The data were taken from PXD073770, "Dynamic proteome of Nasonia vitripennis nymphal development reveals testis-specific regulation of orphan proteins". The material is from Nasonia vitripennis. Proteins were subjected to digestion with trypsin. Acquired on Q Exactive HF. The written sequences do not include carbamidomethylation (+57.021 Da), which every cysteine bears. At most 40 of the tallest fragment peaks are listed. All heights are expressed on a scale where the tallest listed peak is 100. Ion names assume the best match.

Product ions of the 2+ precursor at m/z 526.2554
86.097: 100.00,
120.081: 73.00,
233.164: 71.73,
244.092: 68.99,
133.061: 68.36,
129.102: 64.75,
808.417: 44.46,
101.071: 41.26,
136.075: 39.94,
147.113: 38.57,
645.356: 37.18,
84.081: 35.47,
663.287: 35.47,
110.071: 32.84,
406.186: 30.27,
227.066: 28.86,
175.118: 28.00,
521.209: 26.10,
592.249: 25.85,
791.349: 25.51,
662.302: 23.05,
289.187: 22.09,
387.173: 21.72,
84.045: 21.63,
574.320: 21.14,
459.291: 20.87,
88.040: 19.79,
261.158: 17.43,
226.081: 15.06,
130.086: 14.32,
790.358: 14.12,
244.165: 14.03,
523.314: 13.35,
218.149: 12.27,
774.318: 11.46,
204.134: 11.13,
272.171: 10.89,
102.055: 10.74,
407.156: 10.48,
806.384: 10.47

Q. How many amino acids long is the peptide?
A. Its length is 10 residues.

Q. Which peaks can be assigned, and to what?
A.
ion	m/z
y1	147.113
y2	218.149
y3	289.187
y5	459.291
y6	574.320
y7	645.356
y8	808.417
b2	244.092
b3	407.156
y1-18	129.102
y1-17	130.086
b2-18	226.081
b2-17	227.066
a1	88.040
imm Q-17	84.045
imm K-17	84.081
imm L/I	86.097
imm Q	101.071
imm Y	136.075

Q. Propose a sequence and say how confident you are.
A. DQYADGIAAK (0.99)

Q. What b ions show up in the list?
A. b2 and b3.